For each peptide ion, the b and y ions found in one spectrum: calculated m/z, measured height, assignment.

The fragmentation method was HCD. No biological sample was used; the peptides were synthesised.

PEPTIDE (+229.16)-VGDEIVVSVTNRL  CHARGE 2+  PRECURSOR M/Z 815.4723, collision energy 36
(288.203, 70) <y2>
(329.239, 599) <b1>
(386.260, 110) <b2>
(402.246, 60) <y3>
(501.287, 999) <b3>
(503.294, 70) <y4>
(630.330, 480) <b4>
(689.394, 150) <y6>
(743.414, 539) <b5>
(749.925, 240) <b12 2+>
(788.462, 160) <y7>
(842.482, 559) <b6>
(887.531, 260) <y8>
(941.551, 280) <b7>
(1000.615, 210) <y9>
(1028.583, 190) <b8>
(1127.651, 50) <b9>
(1129.658, 549) <y10>
(1228.699, 40) <b10>
(1244.684, 60) <y11>
(1301.706, 420) <y12>

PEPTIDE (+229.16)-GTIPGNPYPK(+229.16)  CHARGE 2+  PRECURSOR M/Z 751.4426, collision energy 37
(287.192, 50) <b1>
(376.276, 60) <y1>
(388.239, 450) <b2>
(473.328, 999) <y2>
(501.323, 410) <b3>
(636.392, 30) <y3>
(655.398, 40) <b5>
(733.445, 170) <y4>
(769.441, 170) <b6>
(847.488, 20) <y5>
(866.493, 10) <b7>
(904.509, 10) <y6>
(1001.562, 160) <y7>
(1029.557, 30) <b8>

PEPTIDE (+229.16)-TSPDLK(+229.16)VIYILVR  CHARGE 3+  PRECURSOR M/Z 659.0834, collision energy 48
(175.119, 999) <y1>
(274.187, 170) <y2>
(331.218, 390) <b1>
(387.271, 120) <y3>
(418.250, 310) <b2>
(500.355, 70) <y4>
(550.839, 719) <b6 2+>
(600.374, 589) <b7 2+>
(616.918, 40) <y8 2+>
(630.330, 549) <b4>
(656.916, 350) <b8 2+>
(663.419, 140) <y5>
(673.460, 140) <y9 2+>
(738.447, 200) <b9 2+>
(743.414, 100) <b5>
(776.503, 130) <y6>
(779.500, 70) <y11 2+>
(794.989, 20) <b10 2+>
(823.016, 20) <y12 2+>
(875.571, 140) <y7>

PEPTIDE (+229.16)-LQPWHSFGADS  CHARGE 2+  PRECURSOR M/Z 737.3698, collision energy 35
(106.050, 20) <y1>
(221.077, 90) <y2>
(343.254, 270) <b1>
(349.135, 30) <y4>
(446.256, 579) <b5 2+>
(471.313, 999) <b2>
(489.772, 749) <b6 2+>
(496.204, 60) <y5>
(563.306, 80) <b7 2+>
(568.366, 170) <b3>
(591.817, 470) <b8 2+>
(627.335, 110) <b9 2+>
(684.849, 220) <b10 2+>
(720.295, 90) <y7>
(754.445, 979) <b4>
(891.504, 250) <b5>
(978.536, 90) <b6>

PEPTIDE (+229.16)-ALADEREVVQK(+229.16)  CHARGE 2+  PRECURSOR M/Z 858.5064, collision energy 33
(301.207, 130) <b1>
(376.276, 220) <y1>
(414.291, 50) <b2>
(494.311, 130) <y6 2+>
(504.334, 150) <y2>
(558.832, 999) <y7 2+>
(600.355, 300) <b4>
(603.403, 50) <y3>
(702.471, 50) <y4>
(729.398, 60) <b5>
(831.514, 60) <y5>
(987.615, 40) <y6>
(1014.542, 40) <b7>
(1116.657, 340) <y7>
(1302.721, 40) <y9>
(1340.737, 50) <b10>

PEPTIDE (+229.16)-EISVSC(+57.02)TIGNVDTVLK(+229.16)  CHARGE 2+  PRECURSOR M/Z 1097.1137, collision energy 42
(359.213, 999) <b1>
(376.276, 589) <y1>
(472.297, 370) <b2>
(489.360, 340) <y2>
(559.329, 559) <b3>
(588.428, 50) <y3>
(658.397, 190) <b4>
(689.476, 190) <y4>
(745.429, 110) <b5>
(804.503, 70) <y5>
(905.460, 70) <b6>
(1006.508, 80) <b7>
(1074.636, 40) <y8>

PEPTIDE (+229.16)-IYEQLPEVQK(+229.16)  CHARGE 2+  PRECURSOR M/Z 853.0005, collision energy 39
(343.254, 789) <b1>
(376.276, 480) <y1>
(415.253, 20) <y5 2+>
(504.334, 400) <y2>
(506.318, 340) <b2>
(600.345, 30) <y8 2+>
(603.403, 320) <y3>
(635.360, 609) <b3>
(732.445, 70) <y4>
(763.419, 929) <b4>
(829.498, 999) <y5>
(876.503, 390) <b5>
(942.582, 130) <y6>
(973.556, 10) <b6>
(1070.641, 40) <y7>
(1102.598, 70) <b7>
(1199.683, 30) <y8>
(1201.667, 30) <b8>
(1362.747, 50) <y9>

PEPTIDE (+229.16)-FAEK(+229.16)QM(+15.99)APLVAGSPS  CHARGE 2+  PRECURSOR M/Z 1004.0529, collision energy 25
(203.103, 150) <y2>
(290.135, 20) <y3>
(377.239, 20) <b1>
(418.193, 30) <y5>
(448.276, 10) <b2>
(517.262, 30) <y6>
(577.318, 30) <b3>
(640.857, 60) <b7 2+>
(689.384, 10) <b8 2+>
(727.398, 90) <y8>
(745.926, 130) <b9 2+>
(795.460, 480) <b10 2+>
(798.436, 20) <y9>
(830.978, 450) <b11 2+>
(859.489, 210) <b12 2+>
(903.005, 999) <b13 2+>
(934.576, 10) <b4>
(951.532, 10) <b14 2+>
(1062.635, 10) <b5>
(1209.670, 10) <b6>
(1280.707, 60) <b7>
(1490.844, 10) <b9>
(1589.913, 10) <b10>

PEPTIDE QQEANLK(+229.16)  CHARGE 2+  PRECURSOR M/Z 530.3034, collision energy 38
(257.124, 130) <b2>
(376.276, 999) <y1>
(386.167, 60) <b3>
(489.360, 529) <y2>
(603.403, 529) <y3>
(674.440, 529) <y4>
(803.482, 529) <y5>

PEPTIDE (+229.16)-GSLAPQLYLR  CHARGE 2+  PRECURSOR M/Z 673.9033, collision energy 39
(175.119, 759) <y1>
(287.192, 160) <b1>
(288.203, 100) <y2>
(374.224, 290) <b2>
(451.266, 70) <y3>
(487.308, 380) <b3>
(558.345, 999) <b4>
(564.350, 50) <y4>
(655.398, 20) <b5>
(692.409, 20) <y5>
(783.456, 360) <b6>
(789.462, 190) <y6>
(860.499, 100) <y7>
(896.540, 150) <b7>
(973.583, 50) <y8>
(1059.604, 70) <b8>
(1060.615, 80) <y9>
(1172.688, 50) <b9>

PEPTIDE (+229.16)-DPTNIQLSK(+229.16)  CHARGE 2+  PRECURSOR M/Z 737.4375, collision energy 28
(345.197, 999) <b1>
(376.276, 150) <y1>
(442.250, 20) <b2>
(463.308, 210) <y2>
(543.298, 40) <b3>
(565.343, 120) <y8 2+>
(576.392, 150) <y3>
(657.341, 120) <b4>
(704.450, 210) <y4>
(770.425, 120) <b5>
(817.534, 70) <y5>
(898.483, 70) <b6>
(931.577, 40) <y6>
(1011.567, 50) <b7>
(1032.625, 10) <y7>
(1098.599, 30) <b8>
(1129.678, 310) <y8>

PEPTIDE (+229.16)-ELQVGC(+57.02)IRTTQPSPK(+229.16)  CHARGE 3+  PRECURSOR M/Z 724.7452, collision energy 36
(237.168, 80) <y2 2+>
(329.210, 70) <y4 2+>
(359.213, 679) <b1>
(376.276, 410) <y1>
(472.297, 360) <b2>
(473.328, 919) <y2>
(560.361, 160) <y3>
(593.334, 330) <b8 2+>
(600.355, 569) <b3>
(657.413, 999) <y4>
(694.382, 210) <b10 2+>
(699.424, 360) <b4>
(708.895, 90) <y10 2+>
(737.406, 340) <y11 2+>
(756.445, 210) <b5>
(758.411, 230) <b11 2+>
(786.940, 260) <y12 2+>
(806.938, 80) <b12 2+>
(850.454, 190) <b13 2+>
(850.969, 569) <y13 2+>
(886.520, 130) <y6>
(898.980, 70) <b14 2+>
(907.511, 789) <y14 2+>
(916.476, 290) <b6>
(987.567, 290) <y7>
(1029.560, 190) <b7>
(1515.815, 90) <b11>

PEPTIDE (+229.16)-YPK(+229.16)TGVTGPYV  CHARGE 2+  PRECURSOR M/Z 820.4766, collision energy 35
(281.150, 180) <y2>
(378.202, 370) <y3>
(393.234, 939) <b1>
(435.224, 120) <y4>
(490.286, 30) <b2>
(503.310, 380) <b5 2+>
(536.271, 60) <y5>
(552.845, 589) <b6 2+>
(603.368, 699) <b7 2+>
(624.363, 30) <y10 2+>
(631.879, 999) <b8 2+>
(680.405, 200) <b9 2+>
(761.937, 320) <b10 2+>
(847.544, 70) <b3>
(948.592, 70) <b4>
(1005.613, 120) <b5>
(1104.682, 150) <b6>
(1150.667, 20) <y9>
(1205.729, 80) <b7>
(1247.720, 340) <y10>
(1262.751, 90) <b8>

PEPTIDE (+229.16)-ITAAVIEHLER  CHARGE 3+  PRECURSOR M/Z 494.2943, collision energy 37
(175.119, 200) <y1>
(277.656, 210) <y4 2+>
(304.162, 90) <y2>
(342.177, 20) <y5 2+>
(343.254, 100) <b1>
(398.719, 60) <y6 2+>
(417.246, 220) <y3>
(444.302, 110) <b2>
(448.253, 10) <y7 2+>
(515.339, 430) <b3>
(532.819, 20) <b8 2+>
(554.305, 440) <y4>
(586.376, 999) <b4>
(683.347, 470) <y5>
(685.445, 579) <b5>
(796.431, 280) <y6>
(798.529, 80) <b6>
(895.500, 50) <y7>
(927.571, 60) <b7>
(966.537, 20) <y8>
(1138.621, 10) <y10>